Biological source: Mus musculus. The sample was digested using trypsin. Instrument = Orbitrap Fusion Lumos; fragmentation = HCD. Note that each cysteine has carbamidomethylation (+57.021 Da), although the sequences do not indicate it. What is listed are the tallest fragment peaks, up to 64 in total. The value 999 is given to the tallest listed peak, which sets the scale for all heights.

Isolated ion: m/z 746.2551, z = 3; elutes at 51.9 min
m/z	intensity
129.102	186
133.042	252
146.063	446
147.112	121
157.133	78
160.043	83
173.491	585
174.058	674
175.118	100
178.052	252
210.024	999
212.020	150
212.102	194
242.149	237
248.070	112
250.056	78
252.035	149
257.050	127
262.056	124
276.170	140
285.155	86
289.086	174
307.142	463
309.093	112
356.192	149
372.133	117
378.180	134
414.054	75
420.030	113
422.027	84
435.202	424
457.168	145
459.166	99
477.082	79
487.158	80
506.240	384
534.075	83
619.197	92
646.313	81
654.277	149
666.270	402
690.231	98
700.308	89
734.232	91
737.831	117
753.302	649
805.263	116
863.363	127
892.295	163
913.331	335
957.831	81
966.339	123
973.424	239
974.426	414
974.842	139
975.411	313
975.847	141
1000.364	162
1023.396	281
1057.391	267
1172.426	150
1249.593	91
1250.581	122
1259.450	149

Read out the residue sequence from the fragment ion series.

Precursor m/z 746.2551 at 3+ works out to 2235.743 Da neutral mass.

y ladder, read from the C-terminal end, beginning with water plus a proton (19.018):
y1 147.112: +128.094 = K
y2 307.142: +160.030 = C(+57.02)
y3 378.180: +71.038 = A
y4 435.202: +57.022 = G
y5 506.240: +71.038 = A
y6 666.270: +160.030 = C(+57.02)
y7 753.302: +87.032 = S
y8 913.331: +160.029 = C(+57.02)
y9 1000.364: +87.033 = S
y10 1057.391: +57.027 = G
y11 1172.426: +115.035 = D
y12 1259.450: +87.024 = S
MH+ minus the last y ion: 977.30 = an unassigned stretch

From a start of one proton (1.007), the b ions read from the N-terminal end:
b1 174.058: +173.051 = M with the terminal +42.01
b2 289.086: +115.028 = D

Joining the ladders at b 289.086 and y 1259.450: 689.22 = an unassigned stretch

Partial sequence: (ac)-MD(689.22 Da)SDGSCSCAGACK.

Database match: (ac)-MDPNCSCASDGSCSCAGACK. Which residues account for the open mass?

- PNC(cam)SC(cam)A: calculated 689.226, observed 689.22
Total: 2235.742 Da calculated, 2235.743 Da from the precursor.

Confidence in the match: 99%
Matched peaks: y1 = 147.11, y2 = 307.14, y3 = 378.18, y4 = 435.20, y5 = 506.24, y6 = 666.27, y7 = 753.30, y8 = 913.33, y8^2 = 457.17, y9 = 1000.36, y10 = 1057.39, y11 = 1172.43, y12 = 1259.45, y18^2 = 974.84, b1 = 174.06, b2 = 289.09, y1-18 = 129.10, y18-17^2 = 966.34, a1 = 146.06, int. PN = 212.10, int. CS = 248.07, int. PNC = 372.13, int. PNCS = 459.17, int. DPNC = 487.16, int. PNCSC = 619.20, int. PNCSCA = 690.23, imm C(cam) = 133.04